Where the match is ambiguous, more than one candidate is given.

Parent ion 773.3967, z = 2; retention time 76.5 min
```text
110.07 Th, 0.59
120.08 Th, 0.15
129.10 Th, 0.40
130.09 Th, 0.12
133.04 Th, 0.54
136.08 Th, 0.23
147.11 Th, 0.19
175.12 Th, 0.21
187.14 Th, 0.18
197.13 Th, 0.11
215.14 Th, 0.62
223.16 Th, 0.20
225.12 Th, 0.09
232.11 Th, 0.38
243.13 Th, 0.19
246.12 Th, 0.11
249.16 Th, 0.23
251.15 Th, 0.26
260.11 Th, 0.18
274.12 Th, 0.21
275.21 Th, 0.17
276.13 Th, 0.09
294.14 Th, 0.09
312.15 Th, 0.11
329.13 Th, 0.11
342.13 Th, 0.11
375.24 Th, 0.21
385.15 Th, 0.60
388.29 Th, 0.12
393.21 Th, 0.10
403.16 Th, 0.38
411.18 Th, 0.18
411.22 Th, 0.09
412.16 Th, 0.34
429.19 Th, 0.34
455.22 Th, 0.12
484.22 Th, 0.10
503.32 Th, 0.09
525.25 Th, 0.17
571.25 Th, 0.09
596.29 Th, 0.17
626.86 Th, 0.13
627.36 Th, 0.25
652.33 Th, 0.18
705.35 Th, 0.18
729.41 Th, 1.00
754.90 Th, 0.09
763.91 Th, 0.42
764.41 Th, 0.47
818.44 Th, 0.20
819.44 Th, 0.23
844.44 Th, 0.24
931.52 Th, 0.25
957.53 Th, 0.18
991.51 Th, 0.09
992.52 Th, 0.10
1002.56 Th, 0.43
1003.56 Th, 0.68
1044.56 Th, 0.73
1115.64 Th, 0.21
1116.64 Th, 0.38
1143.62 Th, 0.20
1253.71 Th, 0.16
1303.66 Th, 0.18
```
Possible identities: {"EIC[Carbamidomethyl]VSLDPEDIKK": "near certain, 99%"}
Chemical formula: C66H112N16O24S
Calculated mass: 1544.7756 Da
Share of listed intensity explained: 42%
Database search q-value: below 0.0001
Organism: Nematostella vectensis
Precursor neutral mass: 1544.779 Da
Fragment ions: 147.11: y1, 275.21: y2, 388.29: y3, 503.32: y4, 729.41: y6, 844.44: y7, 957.53: y8, 1044.56: y9, 1143.62: y10, 1303.66: y11, 652.33: y11++, 243.13: b2, 403.16: b3, 129.10: y1-H2O, 130.09: y1-NH3, 225.12: b2-H2O, 385.15: b3-H2O, 484.22: b4-H2O, 571.25: b5-H2O, 215.14: a2, 342.13: DPE internal, 455.22: LDPE internal, 133.04: imm. C(cam)

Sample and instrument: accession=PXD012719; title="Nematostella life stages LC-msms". Taxon: Nematostella vectensis. The peptides result from digestion with trypsin. MS/MS on Q Exactive, fragmentation by HCD.